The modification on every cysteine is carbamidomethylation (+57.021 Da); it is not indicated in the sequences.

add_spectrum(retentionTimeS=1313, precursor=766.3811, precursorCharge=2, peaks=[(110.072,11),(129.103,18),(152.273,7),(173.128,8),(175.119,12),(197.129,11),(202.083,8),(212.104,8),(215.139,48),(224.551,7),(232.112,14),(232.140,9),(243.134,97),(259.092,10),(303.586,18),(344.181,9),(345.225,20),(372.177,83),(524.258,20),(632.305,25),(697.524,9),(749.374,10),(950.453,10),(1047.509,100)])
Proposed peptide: LEELPNSSTTDLGR (secure)
Monoisotopic mass: 1530.7526 Da | Share of listed intensity explained: 78% | Cleavages seen: 8 of 13 | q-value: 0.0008 | Neutral mass: 1530.748 Da | Order taken from the database: L1-E2, N6-S7, S8-D11
Annotation:
- y10, 1047.51
- b2, 243.13
- b3, 372.18
- a2, 215.14
- y3, 345.23
- y10++, 524.26
- y1, 175.12
- internal-EE, 259.09
- y9, 950.45
- y7, 749.37
- a3, 344.18
- y2, 232.14
- internal-PN, 212.10
- internal-NS, 202.08

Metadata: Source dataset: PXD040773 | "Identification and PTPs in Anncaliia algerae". Taxonomy: Anncaliia algerae. The sample: material: purified polar tubes from germinated spores; extract: total extract: 2.5% SDS with 100 mM DTT. Digestion enzyme: trypsin. Mass spectrometer Q Exactive HF, fragmentation HCD.